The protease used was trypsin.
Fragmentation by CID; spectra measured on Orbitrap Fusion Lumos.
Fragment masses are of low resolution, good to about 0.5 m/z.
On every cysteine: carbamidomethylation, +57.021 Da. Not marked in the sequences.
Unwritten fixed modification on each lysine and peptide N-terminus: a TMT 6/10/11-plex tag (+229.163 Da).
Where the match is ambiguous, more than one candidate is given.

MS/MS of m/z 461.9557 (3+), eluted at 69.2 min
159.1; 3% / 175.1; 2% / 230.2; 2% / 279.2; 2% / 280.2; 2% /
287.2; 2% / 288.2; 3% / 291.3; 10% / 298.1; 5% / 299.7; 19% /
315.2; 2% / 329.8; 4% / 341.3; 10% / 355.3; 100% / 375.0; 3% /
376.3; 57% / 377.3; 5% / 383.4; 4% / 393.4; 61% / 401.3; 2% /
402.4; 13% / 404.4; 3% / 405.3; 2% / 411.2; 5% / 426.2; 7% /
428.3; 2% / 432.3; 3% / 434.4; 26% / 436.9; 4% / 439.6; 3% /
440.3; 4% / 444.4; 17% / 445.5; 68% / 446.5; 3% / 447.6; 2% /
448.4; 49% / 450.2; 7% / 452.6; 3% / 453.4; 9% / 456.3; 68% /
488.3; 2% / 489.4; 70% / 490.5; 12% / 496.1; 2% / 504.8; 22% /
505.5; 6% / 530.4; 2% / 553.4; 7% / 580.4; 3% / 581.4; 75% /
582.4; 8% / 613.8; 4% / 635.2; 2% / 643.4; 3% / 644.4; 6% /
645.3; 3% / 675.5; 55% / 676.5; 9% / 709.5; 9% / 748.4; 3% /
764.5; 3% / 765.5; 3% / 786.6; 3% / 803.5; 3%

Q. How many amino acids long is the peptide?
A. Length: 7 residues.

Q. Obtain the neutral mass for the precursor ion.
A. The m/z less the proton mass (1.00728), all multiplied by 3, is 1382.845 Da.

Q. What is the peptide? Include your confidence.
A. TLHQWLK
Match confidence: 98%
Other candidates: none

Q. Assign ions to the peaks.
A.
* 159.1 = imm W
* 291.3 = b3++
* 355.3 = b4++
* 376.3 = y1+
* 377.3 = y1+ 13C
* 402.4 = y4++
* 444.4 = b2+
* 448.4 = b5++
* 456.3 = parent-H2O+++
* 489.4 = y2+
* 490.5 = y2+ 13C
* 504.8 = b6++
* 553.4 = a3+
* 581.4 = b3+
* 582.4 = b3+ 13C
* 675.5 = y3+
* 676.5 = y3+ 13C
* 709.5 = b4+
* 803.5 = y4+

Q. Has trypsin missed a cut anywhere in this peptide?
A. No, none.

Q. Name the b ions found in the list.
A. b2, b3, b4, b5 and b6.

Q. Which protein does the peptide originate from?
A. Phosphatidylinositol 4,5-bisphosphate 3-kinase catalytic subunit alpha isoform (PIK3CA, P42336), residues 876 to 882.

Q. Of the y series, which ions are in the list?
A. y1, y2, y3 and y4.